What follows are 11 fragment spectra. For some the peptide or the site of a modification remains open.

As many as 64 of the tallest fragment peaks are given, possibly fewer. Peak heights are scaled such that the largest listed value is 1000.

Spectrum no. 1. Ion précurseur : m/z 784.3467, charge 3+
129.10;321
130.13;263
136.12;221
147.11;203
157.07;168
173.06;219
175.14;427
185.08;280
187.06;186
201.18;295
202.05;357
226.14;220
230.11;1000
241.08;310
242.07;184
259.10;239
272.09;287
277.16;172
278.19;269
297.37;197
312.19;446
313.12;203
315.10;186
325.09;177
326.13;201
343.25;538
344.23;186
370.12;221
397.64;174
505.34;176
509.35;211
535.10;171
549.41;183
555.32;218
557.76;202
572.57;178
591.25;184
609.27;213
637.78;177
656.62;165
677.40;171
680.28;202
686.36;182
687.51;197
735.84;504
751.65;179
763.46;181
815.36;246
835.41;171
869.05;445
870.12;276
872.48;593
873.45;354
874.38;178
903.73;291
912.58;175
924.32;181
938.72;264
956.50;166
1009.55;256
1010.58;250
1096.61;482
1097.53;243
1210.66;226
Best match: NDLSSSSGS(+79.97)LNLSHGSSSLEHR - low; alternatively NDLSSSS(+79.97)GSLNLSHGSSSLEHR - very low; alternatively NDLSSSSGSLNLS(+79.97)HGSSSLEHR - very low; alternatively NDLSSS(+79.97)SGSLNLSHGSSSLEHR - very low
The doubt is over which residue is modified.
From protein: Rho guanine nucleotide exchange factor 10 (Arhgef10, Q8C033)
Fragment annotation (first sequence):
175.14 y1 +R
312.19 y2 +H
815.36 y7
872.48 y8 +G
1009.55 y9 +H
505.34 y9 2+
1096.61 y10 +S
230.11 b2 +ND
343.25 b3 +L
869.05 y17-H3PO4 2+
912.58 y18-H3PO4 2+
325.09 b3-H2O
326.13 b3-NH3
763.46 b16-H3PO4 2+
202.05 a2
873.45 y8 13C
1097.53 y10 13C

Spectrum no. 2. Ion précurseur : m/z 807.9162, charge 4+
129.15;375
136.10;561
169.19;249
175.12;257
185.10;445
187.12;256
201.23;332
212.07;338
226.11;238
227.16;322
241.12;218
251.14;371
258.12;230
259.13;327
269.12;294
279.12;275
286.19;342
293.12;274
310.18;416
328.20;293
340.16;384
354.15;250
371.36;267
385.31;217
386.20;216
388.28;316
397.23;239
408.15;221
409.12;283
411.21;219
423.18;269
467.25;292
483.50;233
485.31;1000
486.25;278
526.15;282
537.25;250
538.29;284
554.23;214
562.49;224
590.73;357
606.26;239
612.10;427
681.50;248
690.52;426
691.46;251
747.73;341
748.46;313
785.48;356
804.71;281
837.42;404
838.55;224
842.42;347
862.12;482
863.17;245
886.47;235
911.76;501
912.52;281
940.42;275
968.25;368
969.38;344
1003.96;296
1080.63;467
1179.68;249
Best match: unidentified

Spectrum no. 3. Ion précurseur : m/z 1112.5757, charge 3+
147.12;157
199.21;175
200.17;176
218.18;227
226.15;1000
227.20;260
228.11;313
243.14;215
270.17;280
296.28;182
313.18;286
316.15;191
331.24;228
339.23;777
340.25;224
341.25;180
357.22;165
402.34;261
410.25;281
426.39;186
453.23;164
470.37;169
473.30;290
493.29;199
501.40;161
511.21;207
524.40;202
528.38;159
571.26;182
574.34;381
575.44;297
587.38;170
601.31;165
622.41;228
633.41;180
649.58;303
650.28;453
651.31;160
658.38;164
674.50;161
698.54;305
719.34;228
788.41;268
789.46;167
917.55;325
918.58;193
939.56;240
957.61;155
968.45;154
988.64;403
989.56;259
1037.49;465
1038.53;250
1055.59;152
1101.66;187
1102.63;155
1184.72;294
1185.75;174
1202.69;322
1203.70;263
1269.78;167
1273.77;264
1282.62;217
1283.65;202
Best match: RLS(+79.97)NVSSSGSINLLESPQLATLAEDVTAALAK - fairly high
Modified residues: phosphorylation on S3; Bonds covered: 18 of 31; From protein: Microtubule-associated protein 2 (Map2, P20357)
Fragment annotation:
147.12 y1 +K
218.18 y2 +A
331.24 y3 +L
402.34 y4 +A
473.30 y5 +A
574.34 y6 +T
788.41 y8 +DV
917.55 y9 +E
988.64 y10 +A
1101.66 y11 +L
1202.69 y12 +T
1273.77 y13 +A
270.17 b2 +RL
650.28 b5 +S(+79.97)NV
968.45 b9
1055.59 b10 +S
528.38 b10 2+
1282.62 b12 +IN
698.54 b13 2+ +L
200.17 y2-H2O
339.23 b3-H3PO4
453.23 b4-H3PO4
719.34 b6-H2O
1037.49 b10-H2O
649.58 b13-H3PO4 2+
1184.72 y23 2+ or y12-H2O
651.31 b5 13C
789.46 y8 13C
918.58 y9 13C
989.56 y10 13C
1038.53 b10-H2O 13C
1102.63 y11 13C
1203.70 y12 13C
1283.65 b12 13C

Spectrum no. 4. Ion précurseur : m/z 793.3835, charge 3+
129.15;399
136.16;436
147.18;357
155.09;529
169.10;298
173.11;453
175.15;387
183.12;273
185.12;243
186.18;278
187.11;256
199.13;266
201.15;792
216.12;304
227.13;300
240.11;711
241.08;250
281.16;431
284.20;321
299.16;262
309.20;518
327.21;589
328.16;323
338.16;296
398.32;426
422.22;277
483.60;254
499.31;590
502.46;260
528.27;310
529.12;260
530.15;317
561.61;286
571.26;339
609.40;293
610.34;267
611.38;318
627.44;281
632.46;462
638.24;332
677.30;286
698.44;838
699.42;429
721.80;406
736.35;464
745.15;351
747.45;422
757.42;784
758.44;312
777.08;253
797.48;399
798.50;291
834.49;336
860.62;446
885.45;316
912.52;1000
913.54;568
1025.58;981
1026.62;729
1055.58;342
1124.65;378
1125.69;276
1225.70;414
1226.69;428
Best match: SLGSLSQGS(+79.97)ANATVLDVAQTGGHK - low; alternatively SLGSLS(+79.97)QGSANATVLDVAQTGGHK - very low; alternatively SLGS(+79.97)LSQGSANATVLDVAQTGGHK - very low; alternatively S(+79.97)LGSLSQGSANATVLDVAQTGGHK - very low
The doubt is over which residue is modified.
From protein: Rap guanine nucleotide exchange factor 2 (Rapgef2, Q8CHG7)
Fragment annotation (first sequence):
147.18 y1 +K
284.20 y2 +H
398.32 y4 +GG
499.31 y5 +T
627.44 y6 +Q
698.44 y7 +A
797.48 y8 +V
912.52 y9 +D
1025.58 y10 +L
1124.65 y11 +V
1225.70 y12 +T
201.15 b2 +SL
677.30 b14 2+
129.15 y1-H2O
609.40 y6-H2O
183.12 b2-H2O
327.21 b4-H2O
1055.58 b12-H3PO4
699.42 y7 13C
913.54 y9 13C
1026.62 y10 13C
1125.69 y11 13C

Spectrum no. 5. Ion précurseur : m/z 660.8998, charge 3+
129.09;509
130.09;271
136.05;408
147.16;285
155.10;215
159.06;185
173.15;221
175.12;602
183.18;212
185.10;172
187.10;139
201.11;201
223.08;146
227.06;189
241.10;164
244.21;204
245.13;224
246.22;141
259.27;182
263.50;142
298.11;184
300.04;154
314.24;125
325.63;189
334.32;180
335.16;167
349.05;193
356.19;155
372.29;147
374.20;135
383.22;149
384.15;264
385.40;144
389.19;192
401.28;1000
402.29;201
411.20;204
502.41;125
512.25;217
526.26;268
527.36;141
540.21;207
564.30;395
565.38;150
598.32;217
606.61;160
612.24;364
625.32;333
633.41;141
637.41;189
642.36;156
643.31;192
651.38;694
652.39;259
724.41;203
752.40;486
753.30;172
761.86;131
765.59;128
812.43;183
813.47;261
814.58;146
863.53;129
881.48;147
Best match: no confident match

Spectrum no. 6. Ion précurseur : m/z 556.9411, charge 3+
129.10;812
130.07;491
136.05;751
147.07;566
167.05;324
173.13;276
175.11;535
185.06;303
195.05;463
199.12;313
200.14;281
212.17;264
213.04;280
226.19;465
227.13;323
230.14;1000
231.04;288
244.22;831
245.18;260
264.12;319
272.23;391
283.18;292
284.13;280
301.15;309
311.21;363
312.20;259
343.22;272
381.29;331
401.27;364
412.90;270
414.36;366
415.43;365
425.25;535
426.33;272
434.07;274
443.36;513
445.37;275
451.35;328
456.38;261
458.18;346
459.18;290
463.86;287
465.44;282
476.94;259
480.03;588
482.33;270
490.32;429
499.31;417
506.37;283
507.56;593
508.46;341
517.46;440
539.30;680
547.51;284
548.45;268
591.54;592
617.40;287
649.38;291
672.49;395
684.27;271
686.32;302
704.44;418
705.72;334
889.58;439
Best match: TQAAGPSS(+79.97)PPRPPTPK - fairly high; alternatively TQAAGPS(+79.97)SPPRPPTPK - very low
The doubt is over which residue is modified.
Modified residues: phosphorylation on S8; Bonds covered: 8 of 15; From protein: DNA repair protein XRCC1 (Xrcc1, Q60596)
Fragment annotation (first sequence):
147.07 y1 +K
244.22 y2 +P
173.13 y3 2+ +T
539.30 y5 +PP
889.58 y8 +PPR
445.37 y8 2+
649.38 y12 2+
230.14 b2 +TQ
301.15 b3 +A
129.10 y1-H2O
226.19 y2-H2O
212.17 b2-H2O
283.18 b3-H2O

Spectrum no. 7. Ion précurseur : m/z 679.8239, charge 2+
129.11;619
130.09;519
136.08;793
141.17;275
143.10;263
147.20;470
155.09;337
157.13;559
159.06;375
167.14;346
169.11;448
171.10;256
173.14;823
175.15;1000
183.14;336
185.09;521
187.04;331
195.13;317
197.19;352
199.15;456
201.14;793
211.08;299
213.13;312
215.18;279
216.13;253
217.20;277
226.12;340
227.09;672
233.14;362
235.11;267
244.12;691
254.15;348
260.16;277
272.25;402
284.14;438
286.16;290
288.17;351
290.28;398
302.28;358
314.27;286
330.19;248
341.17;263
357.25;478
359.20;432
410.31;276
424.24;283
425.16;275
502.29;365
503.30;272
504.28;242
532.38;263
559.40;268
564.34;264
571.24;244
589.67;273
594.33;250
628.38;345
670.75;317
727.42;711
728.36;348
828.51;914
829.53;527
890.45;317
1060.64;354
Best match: AETMTVS(+79.97)SLAIR - medium; alternatively AETMTVSS(+79.97)LAIR - very low; alternatively AETMT(+79.97)VSSLAIR - very low
The doubt is over which residue is modified.
From protein: Band 4.1-like protein 1 (Epb41l1, Q9Z2H5)
Fragment annotation (first sequence):
175.15 y1 +R
288.17 y2 +I
359.20 y3 +A
559.40 y5 +SL
201.14 b2 +AE
302.28 b3 +T
157.13 y1-H2O
341.17 y3-H2O
628.38 y6-H3PO4
727.42 y7-H3PO4
828.51 y8-H3PO4
1060.64 y10-H3PO4
183.14 b2-H2O
284.14 b3-H2O
173.14 a2
670.75 parent-H2O 2+
728.36 y7-H3PO4 13C
829.53 y8-H3PO4 13C

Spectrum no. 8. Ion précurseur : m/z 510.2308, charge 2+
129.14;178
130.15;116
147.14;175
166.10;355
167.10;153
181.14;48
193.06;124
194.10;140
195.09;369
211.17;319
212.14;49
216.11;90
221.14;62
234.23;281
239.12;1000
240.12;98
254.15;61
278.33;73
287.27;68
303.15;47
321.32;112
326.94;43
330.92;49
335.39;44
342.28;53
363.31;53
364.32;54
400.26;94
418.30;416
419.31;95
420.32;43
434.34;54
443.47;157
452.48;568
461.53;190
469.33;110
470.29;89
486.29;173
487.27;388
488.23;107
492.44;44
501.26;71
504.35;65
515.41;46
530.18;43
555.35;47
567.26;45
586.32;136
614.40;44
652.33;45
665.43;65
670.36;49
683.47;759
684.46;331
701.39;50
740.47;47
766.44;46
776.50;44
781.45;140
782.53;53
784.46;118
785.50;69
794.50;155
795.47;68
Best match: HTPVS(+79.97)PSSK - high
Modified residues: phosphorylation on S5; Bonds covered: 5 of 8; From protein: Ankyrin-2 (Ank2, Q8C8R3)
Fragment annotation:
147.14 y1 +K
234.23 y2 +S
321.32 y3 +S
418.30 y4 +P
781.45 y7 +PVS(+79.97)
239.12 b2 +HT
129.14 y1-H2O
216.11 y2-H2O
303.15 y3-H2O
400.26 y4-H2O
487.27 y5-H3PO4
567.26 y5-H2O
586.32 y6-H3PO4
683.47 y7-H3PO4
342.28 y7-H3PO4 2+
784.46 y8-H3PO4
221.14 b2-H2O
504.35 b5-H3PO4
211.17 a2
461.53 parent-H3PO4 2+
501.26 parent-H2O 2+
419.31 y4 13C
488.23 y5-H3PO4 13C
782.53 y7 13C
785.50 y8-H3PO4 13C

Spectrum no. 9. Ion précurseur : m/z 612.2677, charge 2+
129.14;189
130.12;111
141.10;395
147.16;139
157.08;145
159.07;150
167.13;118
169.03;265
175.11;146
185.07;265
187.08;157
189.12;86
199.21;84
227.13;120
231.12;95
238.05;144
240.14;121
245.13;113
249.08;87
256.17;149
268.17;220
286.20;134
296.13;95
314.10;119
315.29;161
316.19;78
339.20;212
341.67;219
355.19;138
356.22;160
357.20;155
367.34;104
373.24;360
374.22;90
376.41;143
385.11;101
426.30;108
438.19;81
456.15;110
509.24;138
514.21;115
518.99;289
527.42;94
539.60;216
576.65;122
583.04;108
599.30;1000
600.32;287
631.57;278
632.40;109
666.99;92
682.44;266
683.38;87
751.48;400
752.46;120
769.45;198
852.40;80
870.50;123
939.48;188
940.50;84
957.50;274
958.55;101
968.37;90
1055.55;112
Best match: APSTST(+79.97)PEPTR - fairly high
Modified residues: phosphorylation on T6; Bonds covered: 6 of 10; From protein: Protein enabled homolog (Enah, Q03173)
Fragment annotation:
175.11 y1 +R
373.24 y3 +PT
599.30 y5 +PE
968.37 y8 +TST(+79.97)
1055.55 y9 +S
169.03 b2 +AP
256.17 b3 +S
357.20 b4 +T
157.08 y1-H2O
355.19 y3-H2O
356.22 y3-NH3
682.44 y6-H3PO4
769.45 y7-H3PO4
870.50 y8-H3PO4
957.50 y9-H3PO4
238.05 b3-H2O
339.20 b4-H2O
141.10 a2
374.22 y3 13C
600.32 y5 13C
683.38 y6-H3PO4 13C
958.55 y9-H3PO4 13C

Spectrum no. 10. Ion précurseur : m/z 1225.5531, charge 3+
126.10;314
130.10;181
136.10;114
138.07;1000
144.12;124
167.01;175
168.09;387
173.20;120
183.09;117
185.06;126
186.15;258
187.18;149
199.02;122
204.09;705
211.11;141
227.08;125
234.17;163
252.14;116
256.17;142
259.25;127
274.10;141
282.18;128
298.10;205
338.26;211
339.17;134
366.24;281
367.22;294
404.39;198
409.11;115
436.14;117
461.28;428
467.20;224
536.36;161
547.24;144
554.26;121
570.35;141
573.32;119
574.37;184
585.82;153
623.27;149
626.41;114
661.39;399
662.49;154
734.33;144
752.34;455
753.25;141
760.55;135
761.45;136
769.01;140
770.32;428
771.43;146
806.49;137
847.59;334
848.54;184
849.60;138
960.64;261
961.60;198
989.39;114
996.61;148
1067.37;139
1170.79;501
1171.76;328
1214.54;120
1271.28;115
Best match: no reliable match

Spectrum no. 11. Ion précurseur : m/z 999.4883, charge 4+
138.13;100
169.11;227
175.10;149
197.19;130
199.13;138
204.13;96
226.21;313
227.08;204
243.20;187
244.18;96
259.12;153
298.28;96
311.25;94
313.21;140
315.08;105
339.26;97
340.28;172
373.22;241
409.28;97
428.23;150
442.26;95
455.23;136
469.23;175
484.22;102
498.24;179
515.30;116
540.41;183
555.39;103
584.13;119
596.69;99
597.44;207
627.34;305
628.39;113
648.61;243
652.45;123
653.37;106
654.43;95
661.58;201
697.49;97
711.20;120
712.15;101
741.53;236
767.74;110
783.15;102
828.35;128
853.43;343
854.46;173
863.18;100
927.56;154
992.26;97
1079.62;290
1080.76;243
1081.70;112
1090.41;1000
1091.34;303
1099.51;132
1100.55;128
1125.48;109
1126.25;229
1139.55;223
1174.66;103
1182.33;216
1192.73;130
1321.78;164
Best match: SPAELEPEPELEVLLAPVEEAGDADEGTVTRPLS(+79.97)PTR isolated at M+1 - fairly high
Modified residues: phosphorylation on S34; Bonds covered: 9 of 36; From protein: RelA-associated inhibitor (Ppp1r13l, Q5I1X5)
Fragment annotation:
175.10 y1 +R
373.22 y3 +PT
697.49 y12 2+
498.24 b5
627.34 b6 +E
853.43 b8 +PE
1079.62 b10 +PE
1192.73 b11 +L
1321.78 b12 +E
259.12 y2-NH3
442.26 y4-H3PO4
652.45 y6-H3PO4
648.61 y12-H3PO4 2+
741.53 y14-H3PO4 2+
863.18 y17-H3PO4 2+
927.56 y18-H3PO4 2+
992.26 y19-H3PO4 2+
1182.33 y23-H3PO4 2+
540.41 y4 or b10 2+
555.39 y5-H3PO4 or y10-H3PO4 2+
1090.41 y20 2+ or y21-H3PO4 2+
1174.66 y22 2+ or b11-H2O
628.39 b6 13C
854.46 b8 13C
1080.76 b10 13C

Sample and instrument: Organism: Mus musculus. Mass spectrometer used: Orbitrap Fusion Lumos. Fragments were measured at unit resolution, so match them within 0.5 m/z.